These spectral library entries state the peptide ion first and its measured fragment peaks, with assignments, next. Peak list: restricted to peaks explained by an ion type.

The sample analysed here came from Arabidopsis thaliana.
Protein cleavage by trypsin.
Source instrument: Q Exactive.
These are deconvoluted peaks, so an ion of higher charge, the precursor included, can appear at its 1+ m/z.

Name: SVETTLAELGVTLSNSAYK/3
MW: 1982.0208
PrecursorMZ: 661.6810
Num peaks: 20
129.101 4 y1-H2O
147.112 4 y1
159.112 47 a2
187.107 24 b2
187.143 20 int TL-CO
215.137 8 int TL
229.116 3 int VE
310.174 11 y2
316.148 3 b3
433.220 3 y8-H2O^2+
500.231 5 b5-H2O
582.286 19 y5
613.315 7 b6-H2O
669.315 70 y6
782.400 42 y7
883.447 100 y8
982.515 7 y9
983.500 8 b10-H2O
1021.523 4 y10-H2O
1039.536 50 y10
Est. probability: 0.99

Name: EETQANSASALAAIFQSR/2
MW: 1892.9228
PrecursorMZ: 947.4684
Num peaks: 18
186.086 4 int AN
200.102 4 int QA
230.112 15 int TQ
241.081 12 b2-H2O
262.151 7 y2
342.127 12 b3-H2O
390.208 11 y3
537.276 60 y4
541.223 9 b5-H2O
650.358 15 y5
721.395 44 y6
792.431 57 y7
905.515 36 y8
976.551 30 y9
1063.587 100 y10
1134.621 51 y11
1221.653 39 y12
1335.701 59 y13
Est. probability: 0.99